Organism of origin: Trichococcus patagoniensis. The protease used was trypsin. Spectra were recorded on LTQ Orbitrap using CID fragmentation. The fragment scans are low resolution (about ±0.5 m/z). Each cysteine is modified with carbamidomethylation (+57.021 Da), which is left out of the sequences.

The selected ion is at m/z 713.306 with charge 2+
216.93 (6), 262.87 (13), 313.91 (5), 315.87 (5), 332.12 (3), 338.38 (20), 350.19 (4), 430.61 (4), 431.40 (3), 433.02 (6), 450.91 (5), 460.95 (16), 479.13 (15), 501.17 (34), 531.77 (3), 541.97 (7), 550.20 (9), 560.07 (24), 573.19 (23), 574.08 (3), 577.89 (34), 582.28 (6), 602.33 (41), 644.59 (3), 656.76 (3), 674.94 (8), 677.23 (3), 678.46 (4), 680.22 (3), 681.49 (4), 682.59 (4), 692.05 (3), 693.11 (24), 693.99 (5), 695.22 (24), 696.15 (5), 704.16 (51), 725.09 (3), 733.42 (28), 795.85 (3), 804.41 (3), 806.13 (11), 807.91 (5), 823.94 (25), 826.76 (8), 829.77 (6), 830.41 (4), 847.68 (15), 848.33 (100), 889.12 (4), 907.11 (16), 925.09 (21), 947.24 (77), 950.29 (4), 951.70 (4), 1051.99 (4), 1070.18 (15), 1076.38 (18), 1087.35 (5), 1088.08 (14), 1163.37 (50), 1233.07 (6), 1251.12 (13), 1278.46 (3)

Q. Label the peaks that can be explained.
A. b(2) at 262.87; b(3)-H2O at 332.12; b(3) at 350.19; a(4) at 450.91; b(4)-H2O at 460.95; b(4) at 479.13; y(3) at 501.17; a(5) at 550.20; b(5)-H2O at 560.07; y(9)-H2O++ at 573.19; b(5) at 577.89; y(9)++ at 582.28; y(4) at 602.33; b(6)-H2O at 674.94; b(6) at 693.11; b(6) iso1 at 693.99; precursor-H2O++ at 704.16; y(5) at 733.42; b(7)-H2O at 806.13; b(7) at 823.94; y(6) at 848.33; b(8)-H2O at 907.11; b(8) at 925.09; y(7) at 947.24; b(9)-H2O at 1070.18; y(8) at 1076.38; b(9) at 1088.08; y(9) at 1163.37; b(10) at 1251.12; y(10) at 1278.46

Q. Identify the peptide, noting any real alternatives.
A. FDSEVDMTYYR, probability 0.99

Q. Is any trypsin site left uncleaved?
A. Zero.

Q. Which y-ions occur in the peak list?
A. y3, y4, y5, y6, y7, y8, y9 and y10.